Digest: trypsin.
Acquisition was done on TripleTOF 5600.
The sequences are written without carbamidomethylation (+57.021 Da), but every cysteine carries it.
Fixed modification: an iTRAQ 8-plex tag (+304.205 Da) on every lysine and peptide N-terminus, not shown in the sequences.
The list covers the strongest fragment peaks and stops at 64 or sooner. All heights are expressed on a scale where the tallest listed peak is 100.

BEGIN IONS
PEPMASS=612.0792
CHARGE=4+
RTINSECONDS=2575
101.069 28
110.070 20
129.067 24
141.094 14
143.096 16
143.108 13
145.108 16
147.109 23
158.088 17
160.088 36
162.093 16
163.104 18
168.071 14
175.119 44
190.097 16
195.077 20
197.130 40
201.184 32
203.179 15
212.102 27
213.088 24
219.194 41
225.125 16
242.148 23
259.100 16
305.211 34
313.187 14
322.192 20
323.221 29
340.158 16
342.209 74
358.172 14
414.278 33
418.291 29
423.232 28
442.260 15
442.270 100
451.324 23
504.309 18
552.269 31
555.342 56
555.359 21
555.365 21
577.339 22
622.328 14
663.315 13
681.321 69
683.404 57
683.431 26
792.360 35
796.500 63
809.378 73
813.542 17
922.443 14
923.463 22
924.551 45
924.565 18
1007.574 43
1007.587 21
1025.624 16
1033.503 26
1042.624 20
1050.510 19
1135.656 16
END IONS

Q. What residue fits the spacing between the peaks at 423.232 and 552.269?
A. That is a gap of 129.037, so it matches glutamate (E) (residue mass 129.043).

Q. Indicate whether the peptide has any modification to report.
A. No.

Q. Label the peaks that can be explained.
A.
ion	m/z
imm(H)	110.070
y1+	175.119
internal LQ	242.148
intact tag	305.211
y2+	322.192
b3++	342.209
internal QTQ	358.172
a1+	414.278
y3+	423.232
b1+	442.270
b6-H2O++	504.309
y4+	552.269
b2+	555.359
b7++	577.339
y5-H2O+	663.315
y5+	681.321
b3+	683.404
y6-NH3+	792.360
b4+	796.500
y6+	809.378
b5+	924.551
b6-H2O+	1007.587
b6+	1025.624
y8-NH3+	1033.503
y8+	1050.510
b7-H2O+	1135.656

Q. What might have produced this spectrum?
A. HLQLQTQLEQLQEETFR (0.99)

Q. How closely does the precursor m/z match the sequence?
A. -3.7 ppm, based on a calculated m/z of 612.0814.

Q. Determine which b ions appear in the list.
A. b1, b2, b3, b4, b5, b6 and b7.